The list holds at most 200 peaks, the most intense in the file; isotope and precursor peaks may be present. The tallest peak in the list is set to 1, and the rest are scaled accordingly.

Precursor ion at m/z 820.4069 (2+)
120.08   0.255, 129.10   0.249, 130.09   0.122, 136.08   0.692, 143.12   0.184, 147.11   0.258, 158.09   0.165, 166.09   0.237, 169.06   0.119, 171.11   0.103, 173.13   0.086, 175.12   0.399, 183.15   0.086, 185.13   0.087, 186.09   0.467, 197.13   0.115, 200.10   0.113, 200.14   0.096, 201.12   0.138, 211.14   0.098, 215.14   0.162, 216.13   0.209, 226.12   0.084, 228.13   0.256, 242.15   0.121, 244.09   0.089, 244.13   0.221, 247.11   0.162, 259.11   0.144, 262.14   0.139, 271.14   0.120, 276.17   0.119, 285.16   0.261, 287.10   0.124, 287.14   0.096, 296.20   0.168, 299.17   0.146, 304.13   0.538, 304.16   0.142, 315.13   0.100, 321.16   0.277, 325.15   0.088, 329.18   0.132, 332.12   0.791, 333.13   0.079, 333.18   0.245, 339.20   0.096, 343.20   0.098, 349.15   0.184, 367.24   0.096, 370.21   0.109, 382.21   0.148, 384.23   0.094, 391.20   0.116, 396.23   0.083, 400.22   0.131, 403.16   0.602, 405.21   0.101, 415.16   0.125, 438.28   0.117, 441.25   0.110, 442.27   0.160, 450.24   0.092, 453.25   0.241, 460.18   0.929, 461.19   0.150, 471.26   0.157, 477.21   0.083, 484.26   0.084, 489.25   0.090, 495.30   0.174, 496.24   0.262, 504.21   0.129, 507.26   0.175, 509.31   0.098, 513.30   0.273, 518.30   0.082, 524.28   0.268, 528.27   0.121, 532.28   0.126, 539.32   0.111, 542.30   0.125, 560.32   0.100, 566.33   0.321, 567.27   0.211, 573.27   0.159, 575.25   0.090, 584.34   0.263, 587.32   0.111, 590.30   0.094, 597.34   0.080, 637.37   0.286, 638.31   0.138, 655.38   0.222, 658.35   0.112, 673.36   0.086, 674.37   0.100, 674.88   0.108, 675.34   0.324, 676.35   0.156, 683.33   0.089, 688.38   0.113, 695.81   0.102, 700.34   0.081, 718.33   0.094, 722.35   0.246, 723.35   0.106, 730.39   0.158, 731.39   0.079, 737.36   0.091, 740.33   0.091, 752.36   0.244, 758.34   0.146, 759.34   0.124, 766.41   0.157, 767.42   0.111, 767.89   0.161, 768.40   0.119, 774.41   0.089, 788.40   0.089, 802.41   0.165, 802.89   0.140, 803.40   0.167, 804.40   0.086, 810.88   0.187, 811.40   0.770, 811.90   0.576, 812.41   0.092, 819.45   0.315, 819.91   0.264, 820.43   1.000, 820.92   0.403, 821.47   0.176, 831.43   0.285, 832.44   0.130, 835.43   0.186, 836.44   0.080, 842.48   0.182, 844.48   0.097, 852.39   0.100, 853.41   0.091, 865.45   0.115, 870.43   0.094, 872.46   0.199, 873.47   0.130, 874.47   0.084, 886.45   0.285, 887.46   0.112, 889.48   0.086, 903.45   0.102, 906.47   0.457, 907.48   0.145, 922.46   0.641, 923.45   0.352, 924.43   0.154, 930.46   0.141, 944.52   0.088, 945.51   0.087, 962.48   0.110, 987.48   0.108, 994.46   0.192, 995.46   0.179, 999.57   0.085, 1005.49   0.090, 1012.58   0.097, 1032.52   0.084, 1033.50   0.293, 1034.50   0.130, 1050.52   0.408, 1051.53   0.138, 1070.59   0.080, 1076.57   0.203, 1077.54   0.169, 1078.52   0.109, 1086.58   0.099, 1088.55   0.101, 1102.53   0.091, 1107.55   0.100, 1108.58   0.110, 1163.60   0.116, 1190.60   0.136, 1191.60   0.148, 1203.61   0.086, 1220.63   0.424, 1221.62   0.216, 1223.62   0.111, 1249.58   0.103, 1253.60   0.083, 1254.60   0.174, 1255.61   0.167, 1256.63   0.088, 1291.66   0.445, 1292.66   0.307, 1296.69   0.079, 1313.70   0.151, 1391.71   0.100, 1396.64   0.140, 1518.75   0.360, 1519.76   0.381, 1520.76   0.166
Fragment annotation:
147.11	y1 +K
262.14	y2 +D
333.18	y3 +A
496.24	y4 +Y
567.27	y5 +A
638.31	y6 +A
752.36	y7 +N
865.45	y8 +L
922.46	y9 +G
1050.52	y10 +Q
1163.60	y11 +L
1220.63	y12 +G
1291.66	y13 +A
186.09	b1 +[Carbamidomethyl]-Q
349.15	b2 +Y
590.30	b5 +AGL
129.10	y1-H2O
130.09	y1-NH3
244.13	y2-H2O
1033.50	y10-NH3
332.12	b2-NH3
403.16	b3-NH3
460.18	b4-NH3
573.27	b5-NH3
700.34	b6-H2O
158.09	a1
321.16	a2
811.40	parent-H2O²⁺
242.15	internal AGL
285.16	internal GLN
299.17	internal GLQ
370.21	internal AGLQ
136.08	imm(Y)
333.13	b2-NH3 M+1
461.19	b4-NH3 M+1
811.90	parent-H2O²⁺ M+1
812.41	parent-H2O²⁺ M+2
1034.50	y10-NH3 M+1
1051.53	y10 M+1
1221.62	y12 M+1
1292.66	y13 M+1
Top hit: [Carbamidomethyl]-QYAGLQGLNAAYADK, speculative

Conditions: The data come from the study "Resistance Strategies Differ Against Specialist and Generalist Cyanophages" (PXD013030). Experimental condition: organism: Synechococcus; treatment: cyanophage infection. Protein digestion was performed with trypsin. Instrument: Q Exactive, HCD.